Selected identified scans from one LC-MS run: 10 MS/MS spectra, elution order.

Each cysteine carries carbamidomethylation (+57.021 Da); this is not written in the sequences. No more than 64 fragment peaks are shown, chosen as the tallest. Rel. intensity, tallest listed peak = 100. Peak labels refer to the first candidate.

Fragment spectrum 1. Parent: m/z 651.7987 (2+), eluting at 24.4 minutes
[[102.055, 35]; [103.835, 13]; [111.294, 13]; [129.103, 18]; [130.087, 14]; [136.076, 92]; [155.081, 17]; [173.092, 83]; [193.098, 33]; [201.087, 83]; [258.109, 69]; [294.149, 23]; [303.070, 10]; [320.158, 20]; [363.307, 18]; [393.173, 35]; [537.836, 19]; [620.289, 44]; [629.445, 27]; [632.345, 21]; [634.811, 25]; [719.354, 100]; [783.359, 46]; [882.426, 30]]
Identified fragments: 294.15 y2 +M(ox)K, 783.36 y7, 882.43 y8 +V, 201.09 b2 +AE, 258.11 b3 +G, 129.10 y1-H2O, 130.09 y1-NH3, 620.29 y6-CH4SO, 173.09 a2, 102.06 immonium E, 136.08 immonium Y
Best hit: AEGYVVSSSEM(ox)K [90%]
Precursor mass error: +1.5 ppm; Backbone bonds with an ion: 5 of 11; Source protein: Lipoprotein (TPE_1058, S6A8B8)

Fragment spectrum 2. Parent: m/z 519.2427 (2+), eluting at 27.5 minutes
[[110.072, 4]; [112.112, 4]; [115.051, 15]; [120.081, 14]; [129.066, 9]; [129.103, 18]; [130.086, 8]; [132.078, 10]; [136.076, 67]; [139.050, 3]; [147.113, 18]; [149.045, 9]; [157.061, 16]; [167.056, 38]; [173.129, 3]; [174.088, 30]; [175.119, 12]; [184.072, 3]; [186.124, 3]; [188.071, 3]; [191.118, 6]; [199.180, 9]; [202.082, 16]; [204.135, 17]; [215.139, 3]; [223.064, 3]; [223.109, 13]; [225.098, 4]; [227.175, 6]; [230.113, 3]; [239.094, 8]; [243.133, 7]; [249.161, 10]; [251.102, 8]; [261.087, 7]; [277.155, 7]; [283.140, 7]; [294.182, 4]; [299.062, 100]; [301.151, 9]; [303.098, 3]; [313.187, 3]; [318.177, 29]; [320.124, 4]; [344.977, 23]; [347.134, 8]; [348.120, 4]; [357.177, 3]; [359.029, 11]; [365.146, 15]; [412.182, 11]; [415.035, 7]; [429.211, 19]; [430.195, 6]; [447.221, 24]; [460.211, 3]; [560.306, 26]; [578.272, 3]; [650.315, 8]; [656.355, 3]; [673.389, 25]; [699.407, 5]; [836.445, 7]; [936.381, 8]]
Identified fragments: 147.11 y1 +K, 650.32 y6, 129.10 y1-H2O, 130.09 y1-NH3, 699.41 y7-CH4SO
Best hit: NCLDM(ox)AGIK [90%]
Precursor mass error: +2.6 ppm; Backbone bonds with an ion: 2 of 8; Source protein: DNA-directed RNA polymerase subunit alpha (rpoA, S6A255)
Further peaks fit a co-eluting peptide: NSYLIENGK/2 at m/z 519.27, with 202.08 b2, 204.14 y2, 318.18 y3, 365.15 b3, 447.22 y4, 560.31 y5, 673.39 y6

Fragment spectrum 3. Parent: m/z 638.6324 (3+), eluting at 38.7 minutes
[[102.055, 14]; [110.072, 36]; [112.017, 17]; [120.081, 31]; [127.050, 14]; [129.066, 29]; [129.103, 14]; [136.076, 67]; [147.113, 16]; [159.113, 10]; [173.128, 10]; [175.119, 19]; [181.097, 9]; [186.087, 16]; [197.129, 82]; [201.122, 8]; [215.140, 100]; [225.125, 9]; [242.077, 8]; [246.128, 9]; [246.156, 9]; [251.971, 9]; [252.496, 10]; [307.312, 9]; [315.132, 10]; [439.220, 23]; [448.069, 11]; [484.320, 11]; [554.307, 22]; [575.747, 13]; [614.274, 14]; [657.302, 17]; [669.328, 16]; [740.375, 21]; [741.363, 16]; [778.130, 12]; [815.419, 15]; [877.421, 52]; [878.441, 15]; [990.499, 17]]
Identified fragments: 175.12 y1 +R, 554.31 y4 +IHE, 669.33 y5 +D, 740.38 y6 +A, 877.42 y7 +H, 439.22 y7++, 990.50 y8 +I, 657.30 y10++ +YC, 741.36 y12-H2O++, 225.13 b2-H2O, 614.27 b11-H2O++, 102.06 a1, 215.14 a2, 110.07 immonium H, 136.08 immonium Y
Best hit: EIGDSVYCIHADIHER [90%]
Precursor mass error: +0.8 ppm; Backbone bonds with an ion: 7 of 15; Source protein: Metallo-beta-lactamase (TPE_1223, S5ZZK3)

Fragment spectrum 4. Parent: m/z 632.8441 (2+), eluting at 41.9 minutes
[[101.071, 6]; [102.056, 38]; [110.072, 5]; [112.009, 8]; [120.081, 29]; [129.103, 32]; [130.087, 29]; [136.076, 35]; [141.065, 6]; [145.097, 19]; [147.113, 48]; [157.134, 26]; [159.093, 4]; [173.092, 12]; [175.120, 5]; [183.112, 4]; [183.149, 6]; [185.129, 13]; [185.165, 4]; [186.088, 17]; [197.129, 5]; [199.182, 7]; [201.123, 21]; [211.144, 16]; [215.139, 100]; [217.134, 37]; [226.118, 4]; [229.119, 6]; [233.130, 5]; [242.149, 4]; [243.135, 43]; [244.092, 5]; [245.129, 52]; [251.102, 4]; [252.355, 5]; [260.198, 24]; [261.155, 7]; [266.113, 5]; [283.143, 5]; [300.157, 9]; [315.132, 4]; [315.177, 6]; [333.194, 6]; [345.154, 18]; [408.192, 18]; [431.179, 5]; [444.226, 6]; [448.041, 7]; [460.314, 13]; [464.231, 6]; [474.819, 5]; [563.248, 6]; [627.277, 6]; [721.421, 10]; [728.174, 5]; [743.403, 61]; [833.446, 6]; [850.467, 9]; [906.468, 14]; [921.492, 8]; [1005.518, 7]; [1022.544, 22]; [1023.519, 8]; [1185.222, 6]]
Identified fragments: 147.11 y1 +K, 260.20 y2 +I, 460.31 y4 +TV, 721.42 y6 +NF, 850.47 y7 +E, 921.49 y8 +A, 1022.54 y9 +T, 243.14 b2 +LE, 129.10 y1-H2O, 130.09 y1-NH3, 833.45 y7-NH3, 1005.52 y9-NH3, 215.14 a2, 315.13 internal-AEN, 431.18 internal-ETAE, 102.06 immonium E, 120.08 immonium F
Best hit: LETAENFTVIK [99%]
Precursor mass error: +2.0 ppm; Backbone bonds with an ion: 7 of 10; Source protein: Glutamine--fructose-6-phosphate aminotransferase [isomerizing] (glmS, S5ZNS0)

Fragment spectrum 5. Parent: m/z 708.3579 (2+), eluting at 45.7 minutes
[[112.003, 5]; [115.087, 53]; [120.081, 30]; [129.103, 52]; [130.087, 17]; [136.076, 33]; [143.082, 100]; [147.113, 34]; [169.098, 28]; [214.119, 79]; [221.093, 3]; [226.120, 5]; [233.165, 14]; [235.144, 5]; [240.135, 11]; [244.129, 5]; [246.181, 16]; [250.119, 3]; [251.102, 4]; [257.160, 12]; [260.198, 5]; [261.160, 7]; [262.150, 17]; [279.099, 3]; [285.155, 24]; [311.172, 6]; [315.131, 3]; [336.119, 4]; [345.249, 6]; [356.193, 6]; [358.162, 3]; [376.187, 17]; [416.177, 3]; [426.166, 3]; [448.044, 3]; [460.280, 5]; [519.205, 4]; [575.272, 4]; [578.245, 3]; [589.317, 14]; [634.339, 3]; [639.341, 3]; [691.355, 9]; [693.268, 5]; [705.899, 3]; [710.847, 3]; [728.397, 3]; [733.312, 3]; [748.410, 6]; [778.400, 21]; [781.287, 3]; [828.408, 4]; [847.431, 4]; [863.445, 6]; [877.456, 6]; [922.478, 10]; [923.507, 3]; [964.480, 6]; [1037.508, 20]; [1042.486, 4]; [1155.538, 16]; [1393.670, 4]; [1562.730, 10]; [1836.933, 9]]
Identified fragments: 147.11 y1 +K, 260.20 y2 +I, 634.34 y6, 691.36 y7 +G, 778.40 y8 +S, 877.46 y9 +V, 1155.54 y11 +DY, 261.16 b2 +IF, 376.19 b3 +D, 129.10 y1-H2O, 130.09 y1-NH3, 233.17 a2, 226.12 internal-VSG-H2O, 244.13 internal-VSG, 426.17 internal-FDY, 120.08 immonium F, 136.08 immonium Y
Best hit: IFDYVSGGTTDIK [99%]
Precursor mass error: +2.3 ppm; Backbone bonds with an ion: 8 of 12; Source protein: Histidine--tRNA ligase (hisS, S5ZN09)
Further peaks fit a co-eluting peptide: AAAAAAGDKDKIDGYIEDVVK/3 at m/z 707.37, with 143.08 b2, 214.12 b3, 246.18 y2, 285.16 b4, 345.25 y3, 356.19 b5, 460.28 y4, 589.32 y5

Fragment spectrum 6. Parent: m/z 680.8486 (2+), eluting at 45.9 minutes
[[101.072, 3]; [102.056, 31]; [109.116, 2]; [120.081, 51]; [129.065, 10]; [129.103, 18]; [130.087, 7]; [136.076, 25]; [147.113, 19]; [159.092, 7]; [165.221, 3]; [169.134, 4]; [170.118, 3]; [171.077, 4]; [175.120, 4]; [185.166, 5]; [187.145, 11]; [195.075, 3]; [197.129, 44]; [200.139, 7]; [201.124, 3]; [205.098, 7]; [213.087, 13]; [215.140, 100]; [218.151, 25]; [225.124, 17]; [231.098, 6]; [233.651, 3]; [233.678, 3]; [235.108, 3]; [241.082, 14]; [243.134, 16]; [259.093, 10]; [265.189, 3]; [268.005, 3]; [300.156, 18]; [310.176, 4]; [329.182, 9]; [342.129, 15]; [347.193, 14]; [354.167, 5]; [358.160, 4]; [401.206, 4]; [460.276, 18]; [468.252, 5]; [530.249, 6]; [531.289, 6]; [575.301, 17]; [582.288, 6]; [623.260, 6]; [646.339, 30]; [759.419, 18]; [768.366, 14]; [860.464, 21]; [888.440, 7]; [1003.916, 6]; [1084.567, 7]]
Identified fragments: 147.11 y1 +K, 218.15 y2 +A, 347.19 y3 +E, 460.28 y4 +I, 575.30 y5 +D, 646.34 y6 +A, 759.42 y7 +I, 860.46 y8 +T, 243.13 b2 +EI, 129.10 y1-H2O, 130.09 y1-NH3, 200.14 y2-H2O, 201.12 y2-NH3, 329.18 y3-H2O, 225.12 b2-H2O, 354.17 b3-H2O, 768.37 b7-H2O, 102.06 a1, 215.14 a2, 213.09 internal-ET-H2O, 231.10 internal-ET, 241.08 internal-EE-H2O, 259.09 internal-EE, 300.16 internal-IAD, 358.16 internal-DIE, 401.21 internal-TIAD
Best hit: EIEETIADIEAK [99%]
Precursor mass error: +4.2 ppm; Backbone bonds with an ion: 9 of 11; Source protein: RNA polymerase sigma factor WhiG (fliA, S5ZYF3)

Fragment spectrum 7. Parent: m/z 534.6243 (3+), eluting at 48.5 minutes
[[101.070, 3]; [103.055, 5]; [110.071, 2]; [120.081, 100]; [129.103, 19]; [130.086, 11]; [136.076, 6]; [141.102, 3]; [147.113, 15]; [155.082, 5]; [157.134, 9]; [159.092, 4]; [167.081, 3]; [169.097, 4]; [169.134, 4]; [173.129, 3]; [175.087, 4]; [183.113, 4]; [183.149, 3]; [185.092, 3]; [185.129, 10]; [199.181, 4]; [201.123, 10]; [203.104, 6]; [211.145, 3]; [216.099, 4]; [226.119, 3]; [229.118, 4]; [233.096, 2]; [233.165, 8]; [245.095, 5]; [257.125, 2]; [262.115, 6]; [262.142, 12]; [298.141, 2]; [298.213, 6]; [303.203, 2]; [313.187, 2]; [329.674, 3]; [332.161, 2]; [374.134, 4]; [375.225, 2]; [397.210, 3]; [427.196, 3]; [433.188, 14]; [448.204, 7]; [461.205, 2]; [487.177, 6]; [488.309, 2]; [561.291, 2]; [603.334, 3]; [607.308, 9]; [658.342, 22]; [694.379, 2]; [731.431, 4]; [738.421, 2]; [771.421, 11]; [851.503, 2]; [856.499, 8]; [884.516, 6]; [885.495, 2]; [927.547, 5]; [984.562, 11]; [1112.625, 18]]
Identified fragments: 147.11 y1 +K, 262.14 y2 +D, 375.23 y3 +I, 488.31 y4 +L, 603.33 y5 +D, 731.43 y6 +K, 927.55 y8 +PV, 984.56 y9 +G, 1112.63 y11 +GA, 262.12 b2 +FN, 129.10 y1-H2O, 130.09 y1-NH3, 245.10 b2-NH3, 374.13 b3-NH3, 155.08 internal-GP, 201.12 internal-EV-CO, 226.12 internal-AGP, 229.12 internal-EV, 120.08 immonium F
Best hit: FNEVGAGPVKDLIDK [99%]
Precursor mass error: +3.1 ppm; Backbone bonds with an ion: 10 of 14; Source protein: Oligopeptide ABC transporter substrate-bindingprotein (TPE_2092, S6A4N0)
Further peaks fit a co-eluting peptide: ALIIPLGEDK/2 at m/z 534.82, with 185.13 b2, 298.21 b3, 448.20 y4, 561.29 y5, 658.34 y6, 771.42 y7

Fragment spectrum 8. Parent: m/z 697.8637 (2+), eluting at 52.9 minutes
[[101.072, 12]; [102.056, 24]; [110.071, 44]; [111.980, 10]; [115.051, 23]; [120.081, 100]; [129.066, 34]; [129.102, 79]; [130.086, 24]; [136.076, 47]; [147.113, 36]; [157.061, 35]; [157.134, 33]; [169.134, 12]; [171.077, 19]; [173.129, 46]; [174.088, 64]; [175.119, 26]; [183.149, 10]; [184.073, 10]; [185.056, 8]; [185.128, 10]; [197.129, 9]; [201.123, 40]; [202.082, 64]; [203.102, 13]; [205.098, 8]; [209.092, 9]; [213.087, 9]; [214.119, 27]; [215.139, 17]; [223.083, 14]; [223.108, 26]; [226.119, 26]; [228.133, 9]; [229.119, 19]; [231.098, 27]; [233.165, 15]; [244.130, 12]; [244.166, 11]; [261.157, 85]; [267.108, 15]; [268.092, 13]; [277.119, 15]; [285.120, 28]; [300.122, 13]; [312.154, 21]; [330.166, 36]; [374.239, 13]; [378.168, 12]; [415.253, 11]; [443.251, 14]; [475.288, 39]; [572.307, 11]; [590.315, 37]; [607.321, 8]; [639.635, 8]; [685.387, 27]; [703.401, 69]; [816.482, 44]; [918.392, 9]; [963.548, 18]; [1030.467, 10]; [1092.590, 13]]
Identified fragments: 147.11 y1 +K, 261.16 y2 +N, 374.24 y3 +L, 475.29 y4 +T, 590.32 y5 +D, 703.40 y6 +L, 816.48 y7 +I, 963.55 y8 +F, 1092.59 y9 +E, 202.08 b2 +NS, 129.10 y1-H2O, 130.09 y1-NH3, 244.13 y2-NH3, 572.31 y5-H2O, 685.39 y6-H2O, 184.07 b2-H2O, 185.06 b2-NH3, 285.12 b3-H2O, 174.09 a2, 197.13 internal-TL-H2O, 201.12 internal-LD-CO, 203.10 internal-TE-CO, 213.09 internal-TE-H2O, 215.14 internal-TL, 228.13 internal-LN, 229.12 internal-LD, 231.10 internal-TE, 277.12 internal-EF, 312.15 internal-LDT-H2O, 330.17 internal-LDT, 378.17 internal-TEF, 443.25 internal-ILDT, 102.06 immonium E, 120.08 immonium F
Best hit: NSTEFILDTLNK [99%]
Precursor mass error: +2.8 ppm; Backbone bonds with an ion: 10 of 11; Source protein: Sigma factor regulatory protein (TPE_1494, S6A8K5)

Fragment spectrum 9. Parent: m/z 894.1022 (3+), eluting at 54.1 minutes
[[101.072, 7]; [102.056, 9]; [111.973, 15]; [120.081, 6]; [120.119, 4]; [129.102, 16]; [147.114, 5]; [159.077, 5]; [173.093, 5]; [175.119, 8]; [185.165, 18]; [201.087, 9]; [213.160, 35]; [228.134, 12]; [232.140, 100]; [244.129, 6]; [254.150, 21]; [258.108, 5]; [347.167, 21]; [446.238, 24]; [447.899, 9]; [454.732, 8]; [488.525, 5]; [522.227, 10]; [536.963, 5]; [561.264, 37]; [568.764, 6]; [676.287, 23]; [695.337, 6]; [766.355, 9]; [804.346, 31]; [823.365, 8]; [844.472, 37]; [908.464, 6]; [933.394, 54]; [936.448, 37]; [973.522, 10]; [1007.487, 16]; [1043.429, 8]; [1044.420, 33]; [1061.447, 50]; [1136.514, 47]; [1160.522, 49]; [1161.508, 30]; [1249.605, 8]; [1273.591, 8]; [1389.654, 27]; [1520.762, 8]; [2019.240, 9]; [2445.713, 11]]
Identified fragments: 175.12 y1 +R, 232.14 y2 +G, 347.17 y3 +D, 446.24 y4 +V, 561.26 y5 +D, 676.29 y6 +D, 804.35 y7 +Q, 933.39 y8 +E, 1061.45 y9 +Q, 1160.52 y10 +V, 1273.59 y11 +I, 766.36 b8, 823.37 b9 +G, 936.45 b10 +I, 1007.49 b11 +A, 1136.51 b12 +E, 568.76 b12++, 1249.61 b13 +L, 1520.76 b16 +GTI, 1043.43 y9-H2O, 1044.42 y9-NH3, 522.23 y9-H2O++, 1389.65 b15-H2O, 695.34 b15-H2O++, 159.08 internal-GT, 173.09 internal-EA-CO, 185.17 internal-IV-CO, 201.09 internal-EA, 213.16 internal-IV, 228.13 internal-VQ, 244.13 internal-GVS, 258.11 internal-QE, 101.07 immonium Q, 102.06 immonium E
Best hit: GGVSEAQHGIAELGTIVQEQDDVDGR [99%]
Precursor mass error: +4.2 ppm; Backbone bonds with an ion: 17 of 25; Source protein: (Fe-S)-binding protein (TPE_1246, S6A3P0)

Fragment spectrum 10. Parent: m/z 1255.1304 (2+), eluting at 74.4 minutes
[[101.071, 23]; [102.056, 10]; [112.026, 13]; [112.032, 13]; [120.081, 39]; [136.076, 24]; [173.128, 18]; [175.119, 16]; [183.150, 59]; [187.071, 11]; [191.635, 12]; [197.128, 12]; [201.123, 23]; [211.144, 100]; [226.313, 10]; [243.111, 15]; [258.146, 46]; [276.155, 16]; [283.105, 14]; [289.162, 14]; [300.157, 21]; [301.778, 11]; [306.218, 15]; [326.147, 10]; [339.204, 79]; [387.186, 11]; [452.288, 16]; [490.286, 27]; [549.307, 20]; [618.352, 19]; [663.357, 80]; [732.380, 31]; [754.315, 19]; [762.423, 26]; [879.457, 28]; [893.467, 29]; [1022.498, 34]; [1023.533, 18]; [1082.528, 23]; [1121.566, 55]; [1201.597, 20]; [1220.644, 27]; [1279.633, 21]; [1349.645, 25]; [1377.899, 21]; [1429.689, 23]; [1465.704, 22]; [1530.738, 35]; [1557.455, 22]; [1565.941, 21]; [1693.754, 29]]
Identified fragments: 276.16 y2 +EK, 490.29 y4 +TI, 618.35 y5 +Q, 732.38 y6 +N, 879.46 y7 +F, 211.14 b2 +LP, 452.29 b4 +LQ, 258.15 y2-H2O, 306.22 b3-H2O, 183.15 a2, 300.16 internal-DLA, 339.20 internal-PLQ, 387.19 internal-DLAS, 101.07 immonium Q, 102.06 immonium E, 120.08 immonium F, 136.08 immonium Y
Best hit: LPLQGNDEITDLASYFNQTIEK [90%]
Precursor mass error: +3.1 ppm; Backbone bonds with an ion: 7 of 21; Source protein: Methyl-accepting chemotaxis protein (TPE_1408, S5ZZV9)

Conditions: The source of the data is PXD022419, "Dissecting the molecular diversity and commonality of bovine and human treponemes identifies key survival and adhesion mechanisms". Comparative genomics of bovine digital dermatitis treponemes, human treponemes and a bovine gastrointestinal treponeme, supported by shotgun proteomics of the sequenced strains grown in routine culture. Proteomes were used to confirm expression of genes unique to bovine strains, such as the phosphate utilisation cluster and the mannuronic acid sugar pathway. The sample: organism: Treponema pedis; material: cell pellet. The proteins underwent trypsin digestion. These spectra were measured on Q Exactive.